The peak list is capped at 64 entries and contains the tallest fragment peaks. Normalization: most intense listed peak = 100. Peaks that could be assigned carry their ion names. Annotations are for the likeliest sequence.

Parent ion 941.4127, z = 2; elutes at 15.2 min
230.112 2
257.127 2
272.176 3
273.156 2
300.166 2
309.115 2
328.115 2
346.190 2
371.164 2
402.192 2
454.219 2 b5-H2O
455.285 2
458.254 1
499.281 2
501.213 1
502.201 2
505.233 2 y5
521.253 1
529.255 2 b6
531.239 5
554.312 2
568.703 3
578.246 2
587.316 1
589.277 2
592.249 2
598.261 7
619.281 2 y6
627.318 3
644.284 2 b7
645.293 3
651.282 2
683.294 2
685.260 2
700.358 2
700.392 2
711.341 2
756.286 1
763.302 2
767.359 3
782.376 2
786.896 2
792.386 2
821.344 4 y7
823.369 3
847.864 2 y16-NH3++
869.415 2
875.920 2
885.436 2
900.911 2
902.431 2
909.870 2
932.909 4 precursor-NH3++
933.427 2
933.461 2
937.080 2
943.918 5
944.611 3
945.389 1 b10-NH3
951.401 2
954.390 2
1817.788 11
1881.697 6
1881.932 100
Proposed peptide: VADVSGDNGFVW(+15.99)NGGTDR
Certainty: about even
Measured neutral mass: 1880.811 Da

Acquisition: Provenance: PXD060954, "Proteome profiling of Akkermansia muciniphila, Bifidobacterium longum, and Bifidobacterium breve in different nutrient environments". Derived from Akkermansia muciniphila ATCC BAA-835. The sample: strain: ATCC BAA-835; treatment: monoculture; medium: BHI base medium; material: cell pellet; time: 24 h. The peptides result from digestion with trypsin. Acquisition instrument: timsTOF Pro.